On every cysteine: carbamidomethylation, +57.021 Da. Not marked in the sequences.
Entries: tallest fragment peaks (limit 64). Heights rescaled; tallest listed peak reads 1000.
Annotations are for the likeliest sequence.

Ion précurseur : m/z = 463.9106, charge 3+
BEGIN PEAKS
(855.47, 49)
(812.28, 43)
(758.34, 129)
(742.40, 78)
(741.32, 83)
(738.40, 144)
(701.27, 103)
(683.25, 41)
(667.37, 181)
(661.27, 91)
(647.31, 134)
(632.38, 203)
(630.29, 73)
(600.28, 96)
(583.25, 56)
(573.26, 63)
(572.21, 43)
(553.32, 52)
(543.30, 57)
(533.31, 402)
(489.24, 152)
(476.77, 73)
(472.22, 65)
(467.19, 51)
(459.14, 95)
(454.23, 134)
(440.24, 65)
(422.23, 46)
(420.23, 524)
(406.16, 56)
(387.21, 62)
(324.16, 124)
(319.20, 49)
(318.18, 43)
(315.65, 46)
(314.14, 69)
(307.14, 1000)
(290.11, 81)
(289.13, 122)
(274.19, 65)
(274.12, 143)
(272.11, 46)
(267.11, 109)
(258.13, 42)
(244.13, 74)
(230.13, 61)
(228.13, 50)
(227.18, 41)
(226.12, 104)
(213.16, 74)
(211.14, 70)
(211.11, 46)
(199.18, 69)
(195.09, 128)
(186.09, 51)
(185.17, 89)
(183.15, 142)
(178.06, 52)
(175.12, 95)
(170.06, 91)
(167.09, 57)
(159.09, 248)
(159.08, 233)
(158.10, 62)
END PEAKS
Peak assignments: 307.14: y2; 420.23: y3; 533.31: y4; 632.38: y5; 159.08: b2; 573.26: b6; 630.29: b7; 315.65: b7^2; 758.34: b8; 289.13: y2-H2O; 290.11: y2-NH3; 741.32: b8-NH3; 387.21: int(IIC)
Plausible peptides:
#1 SADKGNGQVIICK, almost certain
Modifications: only the fixed ones | Cleavages seen: 7 of 12 | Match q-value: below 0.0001 | Neutral mass: 1388.710 Da | Stretches of unproven order: S1-A2, D3-N6, C12-K13

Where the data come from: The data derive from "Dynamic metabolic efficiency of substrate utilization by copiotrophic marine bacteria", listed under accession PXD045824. The study's record names Alteromonas macleodii and Ruegeria pomeroyi DSS-3. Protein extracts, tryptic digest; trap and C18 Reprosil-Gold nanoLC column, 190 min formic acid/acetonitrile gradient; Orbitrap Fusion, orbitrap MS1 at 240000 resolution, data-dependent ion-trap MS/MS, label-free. Recorded for this sample: strain: DSS-3; material: cells; medium: acetate. The protease here was trypsin. MS used: Orbitrap Fusion.